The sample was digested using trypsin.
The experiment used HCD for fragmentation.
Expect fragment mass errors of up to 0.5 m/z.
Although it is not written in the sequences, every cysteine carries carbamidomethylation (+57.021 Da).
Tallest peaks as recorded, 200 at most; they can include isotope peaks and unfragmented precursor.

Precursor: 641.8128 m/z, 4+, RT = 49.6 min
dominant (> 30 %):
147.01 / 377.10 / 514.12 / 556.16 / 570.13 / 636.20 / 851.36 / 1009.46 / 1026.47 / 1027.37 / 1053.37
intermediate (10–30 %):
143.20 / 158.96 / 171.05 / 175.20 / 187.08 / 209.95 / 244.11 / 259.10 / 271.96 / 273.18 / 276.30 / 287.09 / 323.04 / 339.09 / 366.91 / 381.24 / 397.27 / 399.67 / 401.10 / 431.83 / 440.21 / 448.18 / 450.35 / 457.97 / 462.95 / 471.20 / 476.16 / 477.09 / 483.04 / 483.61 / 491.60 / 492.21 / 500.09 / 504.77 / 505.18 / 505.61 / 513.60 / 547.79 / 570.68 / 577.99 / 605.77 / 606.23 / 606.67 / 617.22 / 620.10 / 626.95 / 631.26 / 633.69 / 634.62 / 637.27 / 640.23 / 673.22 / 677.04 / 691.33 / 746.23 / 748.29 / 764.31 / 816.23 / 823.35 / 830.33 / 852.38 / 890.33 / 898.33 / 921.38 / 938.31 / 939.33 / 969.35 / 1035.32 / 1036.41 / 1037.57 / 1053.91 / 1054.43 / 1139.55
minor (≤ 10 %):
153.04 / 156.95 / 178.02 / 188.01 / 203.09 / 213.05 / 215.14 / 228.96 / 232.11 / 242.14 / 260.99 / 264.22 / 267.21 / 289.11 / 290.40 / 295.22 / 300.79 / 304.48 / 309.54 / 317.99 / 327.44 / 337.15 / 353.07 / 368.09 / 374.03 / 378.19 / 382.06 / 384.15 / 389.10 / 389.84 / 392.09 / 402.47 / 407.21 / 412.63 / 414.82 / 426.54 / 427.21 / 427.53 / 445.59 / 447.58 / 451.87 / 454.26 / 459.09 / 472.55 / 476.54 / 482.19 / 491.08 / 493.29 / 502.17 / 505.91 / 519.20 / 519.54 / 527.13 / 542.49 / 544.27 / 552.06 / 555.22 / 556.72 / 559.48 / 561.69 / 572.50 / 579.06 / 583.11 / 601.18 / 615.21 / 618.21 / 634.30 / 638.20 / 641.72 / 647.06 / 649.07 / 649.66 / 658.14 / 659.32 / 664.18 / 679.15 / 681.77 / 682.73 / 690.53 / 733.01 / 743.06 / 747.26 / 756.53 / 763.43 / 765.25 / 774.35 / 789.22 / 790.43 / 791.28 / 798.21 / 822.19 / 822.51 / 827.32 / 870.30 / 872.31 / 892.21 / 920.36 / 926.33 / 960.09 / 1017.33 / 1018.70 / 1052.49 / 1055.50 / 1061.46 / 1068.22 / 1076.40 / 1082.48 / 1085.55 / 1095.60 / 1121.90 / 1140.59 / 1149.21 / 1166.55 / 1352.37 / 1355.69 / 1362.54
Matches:
1) KALHENEFGIASTLDSSQCVTEK - firm
Monoisotopic mass: 2563.2224 Da
Intensity explained: 30%
Precursor neutral mass: 2563.222 Da
Cleavage: one end was not made by the enzyme
Residues whose order the peaks leave open: K1-F8, T21-E22
Ions assigned: y1 147.01 | y2-NH3 259.10 | y3 377.10 | y3 13C 378.19 | y4 476.16 | b9^2 514.12 | b10^2 570.13 | b11^2 605.77 | y11^2 634.30 | y5 636.20 | y5 13C 637.27 | b14^2 756.53 | y6 764.31 | y6 13C 765.25 | y7 851.36 | y7 13C 852.38 | y8-H2O 920.36 | y8-NH3 921.38 | y8 938.31 | b8 969.35 | b9-NH3 1009.46 | b9 1026.47 | b9 13C 1027.37 | y9 1053.37 | b10 1139.55 | b10 13C 1140.59 | y10 1166.55